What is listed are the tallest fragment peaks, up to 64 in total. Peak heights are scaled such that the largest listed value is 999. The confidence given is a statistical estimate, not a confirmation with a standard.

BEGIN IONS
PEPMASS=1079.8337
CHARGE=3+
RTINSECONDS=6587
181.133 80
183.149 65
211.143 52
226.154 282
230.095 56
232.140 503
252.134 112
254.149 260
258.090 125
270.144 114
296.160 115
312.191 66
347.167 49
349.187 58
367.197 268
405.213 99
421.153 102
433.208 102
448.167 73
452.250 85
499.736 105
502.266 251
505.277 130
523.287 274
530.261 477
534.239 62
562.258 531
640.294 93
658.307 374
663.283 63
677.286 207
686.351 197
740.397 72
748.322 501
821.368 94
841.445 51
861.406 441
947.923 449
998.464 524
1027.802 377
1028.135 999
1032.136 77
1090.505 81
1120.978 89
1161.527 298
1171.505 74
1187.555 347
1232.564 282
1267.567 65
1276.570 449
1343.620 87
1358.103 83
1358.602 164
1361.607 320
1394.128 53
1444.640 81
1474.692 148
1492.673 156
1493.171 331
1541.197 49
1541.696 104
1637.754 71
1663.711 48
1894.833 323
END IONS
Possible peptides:
1. [Carbamidomethyl]-VPPTAYPLTGSSDPC[Carbamidomethyl]YIEAYHLADTNDGR	0.80
Fragment ions: 183.149 -> PL-CO internal | 211.143 -> PL internal | 226.154 -> a2 | 230.095 -> PC[Carbamidomethyl]-CO internal | 232.140 -> y2 | 252.134 -> PTA-H2O internal | 254.149 -> b2 | 258.090 -> PC[Carbamidomethyl] internal | 270.144 -> PTA internal | 296.160 -> PPT internal | 312.191 -> PLT internal | 347.167 -> y3 | 367.197 -> PPTA internal | 421.153 -> PC[Carbamidomethyl]Y internal | 433.208 -> PTAY internal | 452.250 -> b4 | 499.736 -> y9 2+ | 505.277 -> b5-H2O | 523.287 -> b5 | 530.261 -> PPTAY internal | 534.239 -> PC[Carbamidomethyl]YI internal | 562.258 -> y5 | 663.283 -> PC[Carbamidomethyl]YIE internal | 677.286 -> y6 | 686.351 -> b6 | 748.322 -> y7 | 861.406 -> y8 | 947.923 -> y16 2+ | 998.464 -> y9 | 1027.802 -> y28 3+ | 1028.135 -> y28 3+ 13C | 1120.978 -> y20 2+ | 1161.527 -> y10 | 1171.505 -> y21 2+ | 1232.564 -> y11 | 1267.567 -> y23-H2O 2+ | 1276.570 -> y23 2+ | 1358.103 -> y24 2+ | 1358.602 -> y24 2+ 13C | 1361.607 -> y12 | 1474.692 -> y13 | 1492.673 -> y27 2+ | 1493.171 -> y27 2+ 13C | 1541.197 -> y28 2+ | 1541.696 -> y28 2+ 13C | 1637.754 -> y14 | 1894.833 -> y16

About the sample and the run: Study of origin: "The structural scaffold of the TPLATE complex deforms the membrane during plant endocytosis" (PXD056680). Organism: Arabidopsis thaliana. Digested with trypsin.